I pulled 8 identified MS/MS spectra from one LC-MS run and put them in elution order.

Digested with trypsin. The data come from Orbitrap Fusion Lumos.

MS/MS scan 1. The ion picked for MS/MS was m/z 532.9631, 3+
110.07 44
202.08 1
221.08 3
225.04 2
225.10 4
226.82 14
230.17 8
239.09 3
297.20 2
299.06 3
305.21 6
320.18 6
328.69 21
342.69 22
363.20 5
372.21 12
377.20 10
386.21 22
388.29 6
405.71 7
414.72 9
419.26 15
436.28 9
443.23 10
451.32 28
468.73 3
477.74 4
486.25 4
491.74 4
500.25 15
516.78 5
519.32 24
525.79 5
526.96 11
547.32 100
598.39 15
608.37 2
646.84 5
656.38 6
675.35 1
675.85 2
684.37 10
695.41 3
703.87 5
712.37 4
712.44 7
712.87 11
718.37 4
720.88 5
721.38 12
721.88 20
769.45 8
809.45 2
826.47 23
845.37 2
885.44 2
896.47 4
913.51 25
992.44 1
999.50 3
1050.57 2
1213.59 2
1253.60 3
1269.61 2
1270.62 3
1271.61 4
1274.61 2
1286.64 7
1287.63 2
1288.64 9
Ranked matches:
1. (tmtpro)-GGQHSGGNFK(tmtpro) [99%]
Molecular formula: C57[13C]14H111N17[15N]4O20
Theoretical neutral mass: 1595.8665 Da
Cleavages seen: 8 of 9
Fragment ions:
b3 547.32
imm(H) 110.07
y1 451.32
y6 913.51
a3 519.32
y5 826.47
b4²⁺ 342.69
b5²⁺ 386.21
y2 598.39
b8²⁺ 500.25
b2 419.26
parent-H2O³⁺ 526.96
b7²⁺ 443.23
b5-H2O²⁺ 377.20
b4 684.37
b6²⁺ 414.72
y4 769.45
b6-H2O²⁺ 405.71
y3 712.44
cleaved tag 305.21
a4 656.38
y7²⁺ 525.79
y7-H2O²⁺ 516.78
HS internal 225.10
y6-NH3 896.47
b8-NH3²⁺ 491.74
b8 999.50
y3-NH3 695.41
b7 885.44
y7 1050.57
y5-NH3 809.45
SGG internal 202.08

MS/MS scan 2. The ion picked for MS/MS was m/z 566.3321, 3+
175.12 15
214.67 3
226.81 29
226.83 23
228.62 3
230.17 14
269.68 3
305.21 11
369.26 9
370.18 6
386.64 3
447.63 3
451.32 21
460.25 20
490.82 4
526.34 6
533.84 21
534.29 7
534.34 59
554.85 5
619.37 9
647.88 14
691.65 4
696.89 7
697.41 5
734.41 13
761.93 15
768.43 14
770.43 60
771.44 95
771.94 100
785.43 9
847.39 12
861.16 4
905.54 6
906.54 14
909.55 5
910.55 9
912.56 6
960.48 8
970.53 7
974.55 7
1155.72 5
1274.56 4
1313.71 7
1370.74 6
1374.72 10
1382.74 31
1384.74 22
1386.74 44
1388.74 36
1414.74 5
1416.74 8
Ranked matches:
1. (tmtpro)-K(tmtpro)ISNGEGVER [90%]
Molecular formula: C60[13C]14H127N17[15N]4O23
Theoretical neutral mass: 1695.9765 Da
Cleavages seen: 8 of 9
Fragment ions:
y4 460.25
y1 175.12
b9²⁺ 761.93
b7²⁺ 647.88
y8 847.39
cleaved tag 305.21
b1²⁺ 369.26
b6²⁺ 619.37
y9 960.48
b4²⁺ 526.34
b5²⁺ 554.85
b8²⁺ 697.41

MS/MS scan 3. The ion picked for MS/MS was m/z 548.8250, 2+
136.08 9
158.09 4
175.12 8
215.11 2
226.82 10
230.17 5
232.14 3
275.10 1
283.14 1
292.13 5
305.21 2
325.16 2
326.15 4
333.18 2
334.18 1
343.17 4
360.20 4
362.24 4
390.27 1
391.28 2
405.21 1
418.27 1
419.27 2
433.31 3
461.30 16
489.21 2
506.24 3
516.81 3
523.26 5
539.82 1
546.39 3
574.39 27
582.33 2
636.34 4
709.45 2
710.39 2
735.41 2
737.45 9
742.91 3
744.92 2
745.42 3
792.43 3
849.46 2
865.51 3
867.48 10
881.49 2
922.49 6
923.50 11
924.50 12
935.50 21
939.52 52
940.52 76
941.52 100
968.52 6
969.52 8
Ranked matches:
1. (tmtpro)-GVIYQGR [99%]
Molecular formula: C43[13C]7H82N12[15N]2O13
Theoretical neutral mass: 1095.6361 Da
Cleavages seen: 6 of 6
Fragment ions:
b3 574.39
b2 461.30
b4 737.45
imm(Y) 136.08
y1 175.12
y4 523.26
y1-NH3 158.09
b1 362.24
y5 636.34
y3 360.20
y3-NH3 343.17
b5 865.51
y4-NH3 506.24
y2 232.14
a2 433.31
a3 546.39
y6 735.41
y2-NH3 215.11
a4 709.45
cleaved tag 305.21
IYQ internal 405.21
parent-H2O²⁺ 539.82

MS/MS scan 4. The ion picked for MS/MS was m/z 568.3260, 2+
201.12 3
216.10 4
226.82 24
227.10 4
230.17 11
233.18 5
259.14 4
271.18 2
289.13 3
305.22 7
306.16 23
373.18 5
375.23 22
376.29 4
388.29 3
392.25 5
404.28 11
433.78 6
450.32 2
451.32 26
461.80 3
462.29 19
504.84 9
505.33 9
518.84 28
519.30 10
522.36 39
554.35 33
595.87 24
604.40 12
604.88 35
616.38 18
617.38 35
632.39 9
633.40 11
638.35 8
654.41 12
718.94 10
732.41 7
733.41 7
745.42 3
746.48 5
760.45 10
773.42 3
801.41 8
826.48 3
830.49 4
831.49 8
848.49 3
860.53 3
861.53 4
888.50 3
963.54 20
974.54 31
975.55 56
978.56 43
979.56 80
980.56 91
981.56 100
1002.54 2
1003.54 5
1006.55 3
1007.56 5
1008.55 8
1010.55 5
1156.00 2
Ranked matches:
1. (tmtpro)-SIVPEMR [85%]
Molecular formula: C43[13C]7H87N11[15N]2O14S
Theoretical neutral mass: 1134.6392 Da
Cleavages seen: 4 of 6
Fragment ions:
y2 306.16
b3 604.40
b2 505.33
cleaved tag 305.22
b1 392.25
b5 830.49
y2-NH3 289.13

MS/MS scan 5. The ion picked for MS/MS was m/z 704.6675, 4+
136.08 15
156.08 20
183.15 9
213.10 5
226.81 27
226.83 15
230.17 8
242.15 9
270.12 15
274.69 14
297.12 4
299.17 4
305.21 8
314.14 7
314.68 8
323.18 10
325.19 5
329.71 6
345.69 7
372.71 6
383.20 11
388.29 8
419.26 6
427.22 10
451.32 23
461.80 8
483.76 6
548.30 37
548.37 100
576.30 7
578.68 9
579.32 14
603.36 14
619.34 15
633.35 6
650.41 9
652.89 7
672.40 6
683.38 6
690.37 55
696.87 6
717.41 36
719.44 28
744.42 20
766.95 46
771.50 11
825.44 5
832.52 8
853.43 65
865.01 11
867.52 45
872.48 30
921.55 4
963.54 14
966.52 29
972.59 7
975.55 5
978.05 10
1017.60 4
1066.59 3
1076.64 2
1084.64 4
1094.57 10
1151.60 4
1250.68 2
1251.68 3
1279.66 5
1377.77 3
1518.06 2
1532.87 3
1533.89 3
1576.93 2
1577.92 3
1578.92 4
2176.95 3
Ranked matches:
1. (tmtpro)-NEPVQPIPQK(tmtpro)LPTDAQK(tmtpro) [99%]
Molecular formula: C108[13C]21H214N26[15N]6O36
Theoretical neutral mass: 2814.6425 Da
Cleavages seen: 8 of 16
Fragment ions:
y10²⁺ 867.52
b2 548.30
b5 872.48
y1 451.32
b4 744.42
y6 963.54
IPQK(tmtpro) internal 771.50
y10³⁺ 578.68
y3 650.41
cleaved tag 305.21
y12²⁺ 972.59
b1 419.26
PVQ internal 325.19
b13-NH3²⁺ 1017.60
Probable co-eluting peptide: (tmtpro)-ANEAYLQGQLGNPK(tmtpro) (3+), giving y2 548.37, b3 619.34, b4 690.37, y4 719.44, y5 832.52, b5 853.43, b6 966.52, b7 1094.57, b8 1151.60, b9 1279.66

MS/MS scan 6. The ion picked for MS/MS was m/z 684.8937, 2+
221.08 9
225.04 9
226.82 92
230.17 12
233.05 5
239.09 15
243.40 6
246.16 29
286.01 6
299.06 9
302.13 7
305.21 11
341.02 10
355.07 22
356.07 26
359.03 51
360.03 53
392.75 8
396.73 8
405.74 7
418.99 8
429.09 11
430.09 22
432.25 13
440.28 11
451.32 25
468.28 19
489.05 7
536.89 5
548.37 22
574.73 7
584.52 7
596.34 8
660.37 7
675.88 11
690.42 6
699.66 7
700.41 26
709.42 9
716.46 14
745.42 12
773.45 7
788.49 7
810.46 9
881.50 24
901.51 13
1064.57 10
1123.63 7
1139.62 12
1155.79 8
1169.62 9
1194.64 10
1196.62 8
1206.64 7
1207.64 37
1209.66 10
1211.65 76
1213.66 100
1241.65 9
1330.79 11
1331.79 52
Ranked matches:
1. (tmtpro)-YQLTALEAR [90%]
Molecular formula: C55[13C]7H102N14[15N]2O18
Theoretical neutral mass: 1367.7734 Da
Cleavages seen: 6 of 8
Fragment ions:
y2 246.16
b5 881.50
b1 468.28
y8 901.51
parent-H2O²⁺ 675.88
cleaved tag 305.21
a1 440.28
b4 810.46
b3 709.42
b2 596.34
y6 660.37
y7 773.45
b7 1123.63

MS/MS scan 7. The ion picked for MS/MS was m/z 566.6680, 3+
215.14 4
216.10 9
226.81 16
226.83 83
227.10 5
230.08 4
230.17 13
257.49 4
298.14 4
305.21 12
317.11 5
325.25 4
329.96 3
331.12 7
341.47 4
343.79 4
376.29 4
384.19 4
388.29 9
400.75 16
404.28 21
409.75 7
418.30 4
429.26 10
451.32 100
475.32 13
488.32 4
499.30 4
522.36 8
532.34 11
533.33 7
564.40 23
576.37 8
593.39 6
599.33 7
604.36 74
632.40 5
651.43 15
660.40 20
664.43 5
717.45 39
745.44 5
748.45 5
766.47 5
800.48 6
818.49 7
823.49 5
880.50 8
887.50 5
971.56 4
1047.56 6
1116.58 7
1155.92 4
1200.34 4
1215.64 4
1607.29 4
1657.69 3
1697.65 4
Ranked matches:
1. (tmtpro)-VAELTGGDSLK(tmtpro) [99%]
Molecular formula: C62[13C]14H130N14[15N]4O24
Theoretical neutral mass: 1696.9856 Da
Cleavages seen: 10 of 10
Fragment ions:
y1 451.32
b3 604.36
b4 717.45
y2 564.40
b1 404.28
y3 651.43
b2 475.32
cleaved tag 305.21
TGG internal 216.10
y6 880.50
a3 576.37
b9-H2O 1116.58
b5 818.49
TGGD internal 331.12
b8 1047.56
b5-H2O 800.48
y4 766.47
GGDS internal 317.11
y5 823.49
y4-H2O 748.45
LT internal 215.14
a1 376.29
GGD internal 230.08

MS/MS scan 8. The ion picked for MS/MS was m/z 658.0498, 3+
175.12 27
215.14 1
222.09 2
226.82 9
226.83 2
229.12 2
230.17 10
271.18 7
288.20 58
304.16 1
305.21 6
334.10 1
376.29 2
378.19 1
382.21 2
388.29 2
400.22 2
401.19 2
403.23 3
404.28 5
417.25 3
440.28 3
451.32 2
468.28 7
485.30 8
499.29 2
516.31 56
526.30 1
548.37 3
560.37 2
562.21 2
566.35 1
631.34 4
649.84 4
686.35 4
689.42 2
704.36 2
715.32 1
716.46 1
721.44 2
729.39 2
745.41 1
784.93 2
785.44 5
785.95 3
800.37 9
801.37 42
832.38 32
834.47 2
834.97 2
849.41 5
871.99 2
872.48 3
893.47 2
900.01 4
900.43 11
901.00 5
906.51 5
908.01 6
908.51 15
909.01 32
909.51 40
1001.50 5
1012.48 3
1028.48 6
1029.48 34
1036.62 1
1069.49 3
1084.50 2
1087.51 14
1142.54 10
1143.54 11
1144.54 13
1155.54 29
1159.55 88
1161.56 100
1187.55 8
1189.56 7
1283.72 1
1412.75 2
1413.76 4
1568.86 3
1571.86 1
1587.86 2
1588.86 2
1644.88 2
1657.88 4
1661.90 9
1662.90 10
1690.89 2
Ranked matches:
1. (tmtpro)-VGVETFK(tmtpro)AEVER [90%]
Molecular formula: C76[13C]14H148N18[15N]4O26
Theoretical neutral mass: 1971.1286 Da
Cleavages seen: 6 of 11
Fragment ions:
y1 175.12
cleaved tag 305.21
b1 404.28
y3 403.23
y11 1568.86
b4 689.42
a1 376.29
b3 560.37
y11²⁺ 784.93
y9 1412.75
y8 1283.72
y2 304.16